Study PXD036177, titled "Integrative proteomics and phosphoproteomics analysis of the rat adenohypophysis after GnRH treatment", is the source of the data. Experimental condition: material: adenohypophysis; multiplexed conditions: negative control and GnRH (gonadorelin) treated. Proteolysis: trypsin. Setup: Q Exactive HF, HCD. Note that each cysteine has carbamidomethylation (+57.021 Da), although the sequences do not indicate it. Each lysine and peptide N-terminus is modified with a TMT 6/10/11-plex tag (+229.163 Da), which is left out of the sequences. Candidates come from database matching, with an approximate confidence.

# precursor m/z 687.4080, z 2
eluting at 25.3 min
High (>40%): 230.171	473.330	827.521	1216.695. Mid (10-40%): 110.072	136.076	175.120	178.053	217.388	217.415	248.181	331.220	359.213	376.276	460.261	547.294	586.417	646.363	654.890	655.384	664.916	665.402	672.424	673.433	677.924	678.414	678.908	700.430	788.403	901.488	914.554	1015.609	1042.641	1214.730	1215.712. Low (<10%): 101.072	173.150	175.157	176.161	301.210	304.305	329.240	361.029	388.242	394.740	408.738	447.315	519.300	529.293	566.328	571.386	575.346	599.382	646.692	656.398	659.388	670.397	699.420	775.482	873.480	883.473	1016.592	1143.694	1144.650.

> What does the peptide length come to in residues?
Its length is 9 residues.

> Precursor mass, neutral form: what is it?
In daltons, 1372.801, from (m/z − 1.00728) × 2.

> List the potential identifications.
ETSPGSLPK
Assignment confidence: 0.99

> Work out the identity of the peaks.
230.171 (cleaved tag), 473.330 (y2), 827.521 (y6), 359.213 (b1), 547.294 (b3), 376.276 (y1), 901.488 (b7), 460.261 (b2), 331.220 (a1), 788.403 (b6), 1015.609 (y8), 914.554 (y7), 586.417 (y3), 519.300 (a3), 883.473 (b7-18)